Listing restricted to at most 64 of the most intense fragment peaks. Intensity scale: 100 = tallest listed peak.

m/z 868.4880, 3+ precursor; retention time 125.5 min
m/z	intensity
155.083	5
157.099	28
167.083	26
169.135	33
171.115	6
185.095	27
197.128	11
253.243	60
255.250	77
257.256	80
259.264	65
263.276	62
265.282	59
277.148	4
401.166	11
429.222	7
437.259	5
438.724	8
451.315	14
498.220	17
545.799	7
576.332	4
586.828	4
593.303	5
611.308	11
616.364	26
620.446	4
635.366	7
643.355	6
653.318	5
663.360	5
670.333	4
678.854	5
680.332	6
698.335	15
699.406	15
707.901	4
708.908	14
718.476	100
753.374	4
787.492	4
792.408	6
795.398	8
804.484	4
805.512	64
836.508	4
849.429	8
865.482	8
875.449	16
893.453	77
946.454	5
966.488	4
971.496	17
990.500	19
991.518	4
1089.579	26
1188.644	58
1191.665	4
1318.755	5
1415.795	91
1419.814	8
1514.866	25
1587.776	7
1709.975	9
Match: (tmtpro)-GVDSETPVVPSPSEISPGLK(tmtpro) - confident
Modified residues: a TMTpro tag on the N-terminus and a TMTpro tag on K20
Molecular formula: C103[13C]14H193N23[15N]4O38
Intensity explained: 48%
Bonds covered: 12 of 19
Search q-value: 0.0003
Protein's organism: Cricetulus griseus
Identified fragments: 155.083 = int(PG); 169.135 = int(PV-CO); 197.128 = int(PV); 401.166 = int(SPSE); 451.315 = y1; 498.220 = int(PSPSE); 576.332 = b3; 616.364 = y9^2; 635.366 = a4; 663.360 = b4; 699.406 = y11-H2O^2; 718.476 = y4; 787.492 = y5-H2O; 792.408 = b5; 805.512 = y5; 875.449 = b6-H2O; 893.453 = b6; 990.500 = b7; 1089.579 = b8; 1188.644 = b9; 1318.755 = y10; 1415.795 = y11; 1514.866 = y12

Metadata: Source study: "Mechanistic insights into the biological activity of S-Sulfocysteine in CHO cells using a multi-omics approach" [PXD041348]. Organism: Cricetulus griseus. Sample details: run type: fraction series; strain: CHO-K1 GS; material: cells; extract: tryptic peptides, high pH reversed-phase fraction; fraction: fraction 2. The digest was prepared with trypsin. The data come from timsTOF Pro.